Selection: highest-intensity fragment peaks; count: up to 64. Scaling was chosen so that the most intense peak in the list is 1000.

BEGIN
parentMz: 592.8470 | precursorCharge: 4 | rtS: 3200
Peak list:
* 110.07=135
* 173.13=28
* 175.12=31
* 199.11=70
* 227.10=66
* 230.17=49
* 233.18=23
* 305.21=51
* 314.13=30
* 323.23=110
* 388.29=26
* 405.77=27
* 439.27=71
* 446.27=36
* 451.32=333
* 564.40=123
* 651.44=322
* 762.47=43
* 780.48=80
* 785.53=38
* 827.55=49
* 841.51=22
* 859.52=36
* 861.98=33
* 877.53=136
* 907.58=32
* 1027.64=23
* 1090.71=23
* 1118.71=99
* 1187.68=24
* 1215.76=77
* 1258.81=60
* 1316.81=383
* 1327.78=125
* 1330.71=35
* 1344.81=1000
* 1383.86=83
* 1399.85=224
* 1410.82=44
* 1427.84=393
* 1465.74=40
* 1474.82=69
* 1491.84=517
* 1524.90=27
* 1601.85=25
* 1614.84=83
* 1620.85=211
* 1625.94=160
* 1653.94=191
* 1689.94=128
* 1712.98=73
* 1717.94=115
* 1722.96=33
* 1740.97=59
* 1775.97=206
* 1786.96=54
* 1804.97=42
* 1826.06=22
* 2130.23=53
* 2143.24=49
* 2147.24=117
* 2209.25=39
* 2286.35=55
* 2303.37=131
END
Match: [TMTpro]-RLPRPPPPEM[Oxidation]PESLK[TMTpro], probability 90%
Modified residues: a TMTpro tag on the N-terminus, oxidation on M10 and a TMTpro tag on K15
Calculated monoisotopic mass: 2367.3594 Da
Share of listed intensity explained: 67%
Cleavages seen: 9 of 14
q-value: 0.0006
Protein match: Solute carrier family 25 member 3 (Slc25a3, P16036)
Taxon: Rattus norvegicus
Observed mass: 2367.359 Da
Order taken from the database: R1-R4
Peak annotations:
* 451.32 = y1 +K[TMTpro]
* 564.40 = y2 +L
* 651.44 = y3 +S
* 780.48 = y4 +E
* 877.53 = y5 +P
* 439.27 = y5 2+
* 827.55 = b4
* 1118.71 = b7 +PPP
* 1215.76 = b8 +P
* 1344.81 = b9 +E
* 1491.84 = b10 +M[Oxidation]
* 1717.94 = b12 +PE
* 1804.97 = b13 +S
* 762.47 = y4-H2O
* 859.52 = y5-H2O
* 405.77 = b4-NH3 2+
* 907.58 = b5-NH3
* 1327.78 = b9-NH3
* 1427.84 = b10-CH4SO
* 1474.82 = b10-NH3
* 1524.90 = b11-CH4SO
* 1653.94 = b12-CH4SO
* 1740.97 = b13-CH4SO
* 1786.96 = b13-H2O
* 1090.71 = a7
* 1316.81 = a9
* 1689.94 = a12
* 199.11 = internal-PE-CO
* 227.10 = internal-PE
* 314.13 = internal-PES
* 305.21 = whole tag

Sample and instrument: The sample derives from Rattus norvegicus. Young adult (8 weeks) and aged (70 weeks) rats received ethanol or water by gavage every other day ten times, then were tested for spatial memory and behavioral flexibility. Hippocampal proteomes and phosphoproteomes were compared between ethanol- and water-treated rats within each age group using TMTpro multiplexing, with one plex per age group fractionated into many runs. Experimental condition: material: hippocampus; time: young adult (8 weeks old at start); tmt mix: ethanol gavage and water gavage rats; fraction: 7. The digest was prepared with trypsin. Spectra were acquired on Q Exactive HF.